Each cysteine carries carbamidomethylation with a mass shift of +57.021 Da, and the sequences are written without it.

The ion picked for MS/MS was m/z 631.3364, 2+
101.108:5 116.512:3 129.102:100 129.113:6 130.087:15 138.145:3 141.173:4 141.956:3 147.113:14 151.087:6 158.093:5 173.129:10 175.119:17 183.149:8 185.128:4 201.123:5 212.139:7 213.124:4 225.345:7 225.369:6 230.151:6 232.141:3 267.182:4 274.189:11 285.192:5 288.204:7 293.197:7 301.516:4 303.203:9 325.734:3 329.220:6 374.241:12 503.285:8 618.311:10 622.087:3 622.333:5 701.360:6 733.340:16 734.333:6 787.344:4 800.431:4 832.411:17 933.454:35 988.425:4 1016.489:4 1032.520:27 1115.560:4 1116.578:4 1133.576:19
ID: KTVTVDDEAGVK [99%]
Elemental formula: C53H92N14O21 | Monoisotopic mass: 1260.6561 Da | Intensity explained: 70% | Backbone bonds with an ion: 11 of 11 | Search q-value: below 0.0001 | Measured neutral mass: 1260.658 Da | Residues whose order the peaks leave open: none
Matched peaks:
129.102  y1-H2O
933.454  y9
1032.520  y10
1133.576  y11
832.411  y8
733.340  y7
130.087  y1-NH3
147.113  y1
374.241  y4
618.311  y6
173.129  internal TV-CO
303.203  y3
503.285  y5
212.139  b2-H2O
230.151  b2
329.220  b3
201.123  internal TV
622.333  parent-H2O(2+)
285.192  y3-H2O
101.108  a1
1016.489  b10
1115.560  b11
213.124  b2-NH3

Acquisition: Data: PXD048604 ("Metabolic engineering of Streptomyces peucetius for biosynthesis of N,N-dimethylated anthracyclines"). organism=Streptomyces peucetius subsp. caesius. Proteins were subjected to digestion with trypsin. Setup: Q Exactive HF, HCD.